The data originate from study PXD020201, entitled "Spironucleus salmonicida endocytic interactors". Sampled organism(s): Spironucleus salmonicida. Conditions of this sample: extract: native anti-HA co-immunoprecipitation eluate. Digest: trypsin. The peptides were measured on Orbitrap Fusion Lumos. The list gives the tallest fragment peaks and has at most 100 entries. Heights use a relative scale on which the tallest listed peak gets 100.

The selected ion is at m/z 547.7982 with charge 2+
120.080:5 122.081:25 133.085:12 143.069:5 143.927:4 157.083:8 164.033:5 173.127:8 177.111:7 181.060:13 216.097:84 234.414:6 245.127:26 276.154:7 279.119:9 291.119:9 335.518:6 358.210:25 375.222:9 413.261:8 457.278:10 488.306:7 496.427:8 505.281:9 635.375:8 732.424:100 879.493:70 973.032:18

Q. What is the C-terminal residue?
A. Residue: lysine (K).

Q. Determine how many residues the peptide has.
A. It has 9 residues.

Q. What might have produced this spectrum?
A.
  SQFPFLVEK (99%)

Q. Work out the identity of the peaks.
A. 276.154 y2, 375.222 y3, 488.306 y4, 635.375 y5, 732.424 y6, 879.493 y7, 216.097 b2, 245.127 FP internal, 358.210 PFL internal, 457.278 PFLV internal, 505.281 FPFL internal, 120.080 F immonium

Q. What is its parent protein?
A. Dynein heavy chain (SS50377_10599, V6M6R8), residues 704 to 712.

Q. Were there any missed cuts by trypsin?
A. It has none.

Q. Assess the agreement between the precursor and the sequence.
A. Calculation gives m/z 547.7977, hence an error of +1.0 ppm.